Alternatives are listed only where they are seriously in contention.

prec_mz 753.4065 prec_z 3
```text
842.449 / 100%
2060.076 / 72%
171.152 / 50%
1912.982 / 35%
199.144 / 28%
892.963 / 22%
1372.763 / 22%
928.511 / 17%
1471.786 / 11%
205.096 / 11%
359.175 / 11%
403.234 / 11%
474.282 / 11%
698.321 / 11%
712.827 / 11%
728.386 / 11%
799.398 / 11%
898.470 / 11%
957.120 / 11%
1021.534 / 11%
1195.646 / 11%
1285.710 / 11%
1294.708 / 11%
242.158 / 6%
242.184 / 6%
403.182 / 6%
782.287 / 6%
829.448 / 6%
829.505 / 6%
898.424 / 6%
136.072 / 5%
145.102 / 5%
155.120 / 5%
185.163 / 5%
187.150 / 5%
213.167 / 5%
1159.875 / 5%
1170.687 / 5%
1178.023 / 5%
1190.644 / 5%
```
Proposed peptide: VVFGATPDVSDIEVGQEVLKR 99%
Modified residues: none
Calculated mass: 2257.1954 Da
Backbone bonds with an ion: 10 of 20
Residues whose order the peaks leave open: P7-D8, I12-V14, G15-R21
Annotated peaks:
ion	m/z
a2	171.15
b2	199.14
internal FG	205.10
b4	403.23
y7	829.51
y15++	842.45
y16++	892.96
y19-H2O++	1021.53
y10	1170.69
y11	1285.71
y12	1372.76
y13	1471.79
y18	1912.98
y19	2060.08

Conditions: enzyme=trypsin. Recorded on TripleTOF 6600+.